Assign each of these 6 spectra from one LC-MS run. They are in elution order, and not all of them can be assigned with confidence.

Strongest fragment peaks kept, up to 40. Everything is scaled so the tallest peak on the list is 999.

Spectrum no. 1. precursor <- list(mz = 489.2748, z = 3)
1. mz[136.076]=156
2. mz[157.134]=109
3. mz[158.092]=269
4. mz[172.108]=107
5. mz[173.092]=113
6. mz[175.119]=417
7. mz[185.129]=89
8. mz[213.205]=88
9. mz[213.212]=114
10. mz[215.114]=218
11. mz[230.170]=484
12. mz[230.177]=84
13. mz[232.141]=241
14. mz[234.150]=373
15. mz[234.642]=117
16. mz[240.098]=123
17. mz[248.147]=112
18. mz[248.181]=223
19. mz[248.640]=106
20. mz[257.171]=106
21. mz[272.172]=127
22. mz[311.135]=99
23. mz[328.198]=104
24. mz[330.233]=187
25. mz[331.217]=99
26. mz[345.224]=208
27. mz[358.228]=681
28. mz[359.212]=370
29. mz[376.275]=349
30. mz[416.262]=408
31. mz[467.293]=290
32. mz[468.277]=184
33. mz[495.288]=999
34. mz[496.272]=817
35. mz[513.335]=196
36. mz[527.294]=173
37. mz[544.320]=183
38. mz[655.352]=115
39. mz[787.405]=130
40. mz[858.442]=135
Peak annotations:
y1: 175.119
y2: 232.141
y3: 345.224
y4: 416.262
y5: 544.320
y7: 787.405
y8: 858.442
b1: 358.228
b2: 495.288
b2^2: 248.147
y1-NH3: 158.092
y2-NH3: 215.114
y3-NH3: 328.198
y5-NH3: 527.294
y6-NH3: 655.352
a1: 330.233
a2: 467.293
internal LA-CO: 157.134
internal LA: 185.129
cleaved tag: 230.170
Proposed sequence: [TMT6plex]-QHLAN[Deamidated]QQALGR
P(correct): 0.60
Lower-ranked matches: [TMT6plex]-QHLANQ[Deamidated]QALGR (confidence 0.40)
The site of the modification is ambiguous.
Measured neutral mass: 1464.803 Da

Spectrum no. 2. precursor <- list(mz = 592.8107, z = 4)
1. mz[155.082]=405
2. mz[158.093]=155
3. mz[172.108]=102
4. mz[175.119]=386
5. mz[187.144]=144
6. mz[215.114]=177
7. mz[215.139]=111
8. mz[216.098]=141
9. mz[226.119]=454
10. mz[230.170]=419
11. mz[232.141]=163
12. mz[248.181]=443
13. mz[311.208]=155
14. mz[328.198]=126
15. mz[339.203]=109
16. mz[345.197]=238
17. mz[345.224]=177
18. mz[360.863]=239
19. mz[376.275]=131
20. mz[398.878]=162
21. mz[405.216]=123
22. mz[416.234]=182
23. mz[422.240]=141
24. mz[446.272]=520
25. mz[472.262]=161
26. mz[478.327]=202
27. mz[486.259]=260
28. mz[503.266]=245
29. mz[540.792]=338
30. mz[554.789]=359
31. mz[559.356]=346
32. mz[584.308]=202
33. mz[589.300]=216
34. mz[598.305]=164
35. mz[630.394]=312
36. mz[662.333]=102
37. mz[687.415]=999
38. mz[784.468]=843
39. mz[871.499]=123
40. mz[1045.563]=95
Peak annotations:
y1: 175.119
y2: 232.141
y3: 345.224
y4: 446.272
y5: 559.356
y6: 630.394
y7: 687.415
y8: 784.468
y9: 871.499
y11: 1045.563
b1: 345.197
b2: 416.234
b3: 503.266
b8^2: 486.259
b9^2: 554.789
b10^2: 598.305
b11^2: 662.333
y1-NH3: 158.093
y2-NH3: 215.114
y3-NH3: 328.198
b10-H2O^2: 589.300
internal PG: 155.082
internal LT-CO: 187.144
internal LT: 215.139
internal SQ: 216.098
internal PGA: 226.119
internal PGAL: 339.203
cleaved tag: 230.170
Proposed sequence: [TMT6plex]-DASPGR[Methyl]GSHSQSSSPGALTLGR
P(correct): 0.85
Lower-ranked matches: n/a
Mass error: +1.8 ppm; Measured neutral mass: 2367.214 Da

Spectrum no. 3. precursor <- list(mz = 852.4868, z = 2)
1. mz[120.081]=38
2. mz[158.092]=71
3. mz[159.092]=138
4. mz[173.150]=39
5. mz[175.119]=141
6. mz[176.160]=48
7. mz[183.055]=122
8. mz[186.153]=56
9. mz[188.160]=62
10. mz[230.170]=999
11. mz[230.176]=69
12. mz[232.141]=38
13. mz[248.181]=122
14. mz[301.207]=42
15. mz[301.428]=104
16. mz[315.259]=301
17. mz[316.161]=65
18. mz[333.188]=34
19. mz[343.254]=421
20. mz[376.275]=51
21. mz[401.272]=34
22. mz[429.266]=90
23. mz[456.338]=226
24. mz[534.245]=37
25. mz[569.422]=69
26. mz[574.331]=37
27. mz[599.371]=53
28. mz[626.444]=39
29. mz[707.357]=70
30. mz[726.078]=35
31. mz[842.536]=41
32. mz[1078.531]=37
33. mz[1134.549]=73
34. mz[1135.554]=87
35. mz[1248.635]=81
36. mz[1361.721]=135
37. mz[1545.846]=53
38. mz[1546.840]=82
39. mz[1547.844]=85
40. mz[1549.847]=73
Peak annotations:
y1: 175.119
y2: 232.141
y3: 333.188
y6: 574.331
y13: 1134.549
b1: 343.254
b2: 456.338
b3: 569.422
b4: 626.444
y1-NH3: 158.092
y3-NH3: 316.161
a1: 315.259
cleaved tag: 230.170
y13+i: 1135.554
Proposed sequence: [TMT6plex]-ILLGSGASSNAGLTGR picked at isotope +1
P(correct): 0.75
Lower-ranked matches: [TMT6plex]-ILLGSGASSN[Deamidated]AGLTGR (confidence 0.10)
Either deamidation, or the instrument picked a heavier isotope.
Measured neutral mass: 1702.959 Da (M+1 peak)

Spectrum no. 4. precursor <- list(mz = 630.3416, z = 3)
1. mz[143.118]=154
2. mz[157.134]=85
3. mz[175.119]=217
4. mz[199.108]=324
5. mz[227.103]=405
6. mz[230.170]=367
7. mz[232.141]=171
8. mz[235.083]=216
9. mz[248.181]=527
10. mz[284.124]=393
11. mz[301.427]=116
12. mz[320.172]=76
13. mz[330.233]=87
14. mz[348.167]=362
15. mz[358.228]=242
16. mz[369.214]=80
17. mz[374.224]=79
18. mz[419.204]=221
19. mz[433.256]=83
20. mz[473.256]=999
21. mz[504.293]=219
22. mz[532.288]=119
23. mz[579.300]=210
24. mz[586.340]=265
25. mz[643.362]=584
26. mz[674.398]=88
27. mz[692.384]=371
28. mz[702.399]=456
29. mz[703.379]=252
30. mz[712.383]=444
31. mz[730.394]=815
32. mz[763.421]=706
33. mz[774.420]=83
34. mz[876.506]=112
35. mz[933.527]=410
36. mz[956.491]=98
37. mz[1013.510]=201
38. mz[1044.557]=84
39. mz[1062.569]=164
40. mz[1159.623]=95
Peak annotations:
y1: 175.119
y2: 232.141
y5: 579.300
y6: 692.384
y7: 763.421
y8: 876.506
y9: 933.527
y10: 1062.569
y11: 1159.623
b1: 358.228
b2: 473.256
b3: 586.340
b4: 643.362
b5: 730.394
b7: 956.491
b8: 1013.510
y10-H2O: 1044.557
b5-H2O: 712.383
a1: 330.233
a5: 702.399
internal PE-CO: 199.108
internal PE: 227.103
internal D[Dehydrated]H: 235.083
internal PEG: 284.124
internal LD[Dehydrated]H: 348.167
internal ALD[Dehydrated]H: 419.204
cleaved tag: 230.170
Proposed sequence: [TMT6plex]-QDLGSPEGIALD[Dehydrated]HLGR
P(correct): 0.85
Lower-ranked matches: n/a
Mass error: +1.3 ppm; Measured neutral mass: 1888.003 Da

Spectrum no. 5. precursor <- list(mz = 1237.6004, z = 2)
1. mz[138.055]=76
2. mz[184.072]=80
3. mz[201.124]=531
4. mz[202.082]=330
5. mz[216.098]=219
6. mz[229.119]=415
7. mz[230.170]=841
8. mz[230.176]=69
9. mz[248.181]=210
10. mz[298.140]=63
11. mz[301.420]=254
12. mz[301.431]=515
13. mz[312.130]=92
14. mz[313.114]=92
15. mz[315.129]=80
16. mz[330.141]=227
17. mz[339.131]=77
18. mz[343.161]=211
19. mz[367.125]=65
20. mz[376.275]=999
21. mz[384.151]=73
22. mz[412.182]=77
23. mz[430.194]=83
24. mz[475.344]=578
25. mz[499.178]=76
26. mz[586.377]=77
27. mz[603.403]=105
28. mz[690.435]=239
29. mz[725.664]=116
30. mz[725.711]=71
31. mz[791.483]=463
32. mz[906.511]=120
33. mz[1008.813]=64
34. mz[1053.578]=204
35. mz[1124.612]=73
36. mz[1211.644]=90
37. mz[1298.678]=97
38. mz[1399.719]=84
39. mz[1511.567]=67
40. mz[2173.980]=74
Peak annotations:
y1: 376.275
y2: 475.344
y3: 603.403
y4: 690.435
y5: 791.483
y6: 906.511
y7: 1053.578
y8: 1124.612
y9: 1211.644
y10: 1298.678
y11: 1399.719
b2: 229.119
b3: 343.161
b4: 430.194
y3-NH3: 586.377
b4-H2O: 412.182
a2: 201.124
internal NS-H2O: 184.072
internal NS: 202.082
internal SQ: 216.098
internal NSQ-H2O: 312.130
internal QAD: 315.129
internal NSQ: 330.141
cleaved tag: 230.170
Proposed sequence: DLNSQADSLMTSSAFDTSQVK[TMT6plex]
P(correct): 0.99
Lower-ranked matches: n/a
Mass error: +0.7 ppm; Measured neutral mass: 2473.186 Da

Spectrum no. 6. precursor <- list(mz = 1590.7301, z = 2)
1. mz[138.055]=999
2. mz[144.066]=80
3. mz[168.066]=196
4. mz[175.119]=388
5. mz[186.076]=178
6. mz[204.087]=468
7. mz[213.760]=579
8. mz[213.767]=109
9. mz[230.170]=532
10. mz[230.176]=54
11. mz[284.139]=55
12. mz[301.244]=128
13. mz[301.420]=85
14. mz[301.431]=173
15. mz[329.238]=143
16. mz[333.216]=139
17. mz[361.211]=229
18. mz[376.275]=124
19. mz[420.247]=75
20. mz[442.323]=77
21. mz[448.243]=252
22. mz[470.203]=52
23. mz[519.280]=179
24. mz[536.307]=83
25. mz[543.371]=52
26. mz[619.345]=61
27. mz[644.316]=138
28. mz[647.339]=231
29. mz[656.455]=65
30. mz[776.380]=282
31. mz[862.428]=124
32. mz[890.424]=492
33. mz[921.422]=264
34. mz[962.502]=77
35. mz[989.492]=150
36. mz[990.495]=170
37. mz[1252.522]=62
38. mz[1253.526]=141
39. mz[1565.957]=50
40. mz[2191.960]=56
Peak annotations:
y1: 175.119
y5: 644.316
y7: 921.422
y10: 1252.522
b1: 361.211
b2: 448.243
b3: 519.280
b4: 647.339
b5: 776.380
b6: 890.424
b7: 989.492
a1: 333.216
a2: 420.247
a4: 619.345
a6: 862.428
internal PWAD: 470.203
cleaved tag: 230.170
b7+i: 990.495
y10+i: 1253.526
Proposed sequence: [TMT6plex]-MSAQENVPVMNGVAGPDSEDYNPWADR picked at isotope +2
P(correct): 0.80
Lower-ranked matches: [TMT6plex]-MSAQENVPVMN[Deamidated]GVAGPDSEDYNPWADR picked at isotope +1 (confidence 0.10)
Either deamidation, or the instrument picked a heavier isotope.
Measured neutral mass: 3179.446 Da (M+2 peak)

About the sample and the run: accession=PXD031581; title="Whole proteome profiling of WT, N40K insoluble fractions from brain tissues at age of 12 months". Sample source (organism): Mus musculus. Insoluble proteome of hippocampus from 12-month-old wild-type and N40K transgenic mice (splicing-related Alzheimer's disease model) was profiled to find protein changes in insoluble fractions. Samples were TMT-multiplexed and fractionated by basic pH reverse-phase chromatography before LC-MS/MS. The digesting enzyme was trypsin. Run on Q Exactive HF, fragmented with HCD.